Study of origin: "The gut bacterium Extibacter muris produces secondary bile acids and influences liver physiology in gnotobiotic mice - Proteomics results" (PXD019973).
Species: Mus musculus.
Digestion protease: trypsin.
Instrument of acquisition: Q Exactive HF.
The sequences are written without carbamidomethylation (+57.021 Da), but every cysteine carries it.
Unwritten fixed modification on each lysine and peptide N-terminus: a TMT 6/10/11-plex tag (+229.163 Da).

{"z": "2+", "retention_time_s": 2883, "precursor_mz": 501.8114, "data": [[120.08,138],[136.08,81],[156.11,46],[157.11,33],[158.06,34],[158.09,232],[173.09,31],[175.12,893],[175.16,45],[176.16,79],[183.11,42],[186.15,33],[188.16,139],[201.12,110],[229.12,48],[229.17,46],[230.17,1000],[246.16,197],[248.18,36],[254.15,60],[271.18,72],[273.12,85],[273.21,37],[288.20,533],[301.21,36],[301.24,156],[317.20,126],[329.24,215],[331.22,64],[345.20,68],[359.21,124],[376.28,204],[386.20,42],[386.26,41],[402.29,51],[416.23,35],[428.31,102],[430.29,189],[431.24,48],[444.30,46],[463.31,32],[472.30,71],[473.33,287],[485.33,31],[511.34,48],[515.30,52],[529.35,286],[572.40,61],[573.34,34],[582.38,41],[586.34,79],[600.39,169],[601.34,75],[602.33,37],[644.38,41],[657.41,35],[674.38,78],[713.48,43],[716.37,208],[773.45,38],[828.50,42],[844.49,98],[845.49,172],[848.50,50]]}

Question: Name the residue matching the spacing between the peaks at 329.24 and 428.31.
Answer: The spacing of 99.07 matches valine (V), whose residue mass is 99.07.

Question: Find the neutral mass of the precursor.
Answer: Evaluating 2 × (m/z − 1.00728) gives 1001.608 Da.

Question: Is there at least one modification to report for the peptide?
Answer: The answer is no.

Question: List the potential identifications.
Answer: VVTALDR
Certainty: very strong, 99%

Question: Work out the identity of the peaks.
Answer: 157.11 [y1-H2O], 158.09 [y1-NH3], 175.12 [y1], 230.17 [cleaved tag], 273.12 [y2-NH3], 301.24 [a1], 329.24 [b1], 386.20 [y3-NH3], 428.31 [b2], 511.34 [b3-H2O], 529.35 [b3], 572.40 [a4], 582.38 [b4-H2O], 600.39 [b4], 674.38 [y6], 713.48 [b5], 828.50 [b6]

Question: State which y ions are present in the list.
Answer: y1 and y6.

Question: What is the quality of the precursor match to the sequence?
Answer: Calculation gives m/z 501.8109, hence an error of +1.0 ppm.